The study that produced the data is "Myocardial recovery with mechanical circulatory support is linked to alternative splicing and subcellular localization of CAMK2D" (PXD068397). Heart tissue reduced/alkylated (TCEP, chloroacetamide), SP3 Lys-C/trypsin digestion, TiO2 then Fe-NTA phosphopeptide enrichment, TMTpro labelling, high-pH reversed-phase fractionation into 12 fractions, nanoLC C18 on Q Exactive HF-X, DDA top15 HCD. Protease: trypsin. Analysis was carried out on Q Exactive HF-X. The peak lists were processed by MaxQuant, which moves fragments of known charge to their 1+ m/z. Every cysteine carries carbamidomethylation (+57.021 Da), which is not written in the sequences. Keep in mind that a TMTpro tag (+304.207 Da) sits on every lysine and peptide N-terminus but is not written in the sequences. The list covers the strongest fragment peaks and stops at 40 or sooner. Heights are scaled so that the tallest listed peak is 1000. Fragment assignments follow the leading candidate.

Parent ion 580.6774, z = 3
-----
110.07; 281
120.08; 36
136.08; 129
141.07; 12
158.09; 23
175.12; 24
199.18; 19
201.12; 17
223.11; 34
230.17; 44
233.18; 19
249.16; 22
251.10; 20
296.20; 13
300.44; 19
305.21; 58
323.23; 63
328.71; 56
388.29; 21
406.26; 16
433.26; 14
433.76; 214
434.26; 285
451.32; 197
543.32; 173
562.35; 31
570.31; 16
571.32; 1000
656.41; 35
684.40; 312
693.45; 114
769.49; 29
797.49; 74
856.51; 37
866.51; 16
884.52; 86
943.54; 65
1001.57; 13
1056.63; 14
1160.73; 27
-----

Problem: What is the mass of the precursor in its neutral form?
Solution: Take the m/z, subtract 1.00728, multiply what remains by 3, and you get 1739.010 Da.

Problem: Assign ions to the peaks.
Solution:
* 451.32 = y1
* 693.45 = y3
* 856.51 = y4
* 943.54 = y5
* 1056.63 = y6
* 434.26 = b1
* 571.32 = b2
* 684.40 = b3
* 797.49 = b4
* 884.52 = b5
* 562.35 = y2-H2O
* 866.51 = b5-H2O
* 433.76 = b5-H2O++
* 406.26 = a1
* 543.32 = a2
* 656.41 = a3
* 769.49 = a4
* 201.12 = int LS
* 223.11 = int SY-CO
* 251.10 = int SY
* 110.07 = imm H
* 136.08 = imm Y
* 305.21 = whole tag

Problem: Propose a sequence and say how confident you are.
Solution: EHLLSYLEK
Conf.: 0.99

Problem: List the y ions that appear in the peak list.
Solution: y1, y3, y4, y5 and y6.

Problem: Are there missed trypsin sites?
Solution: It has none.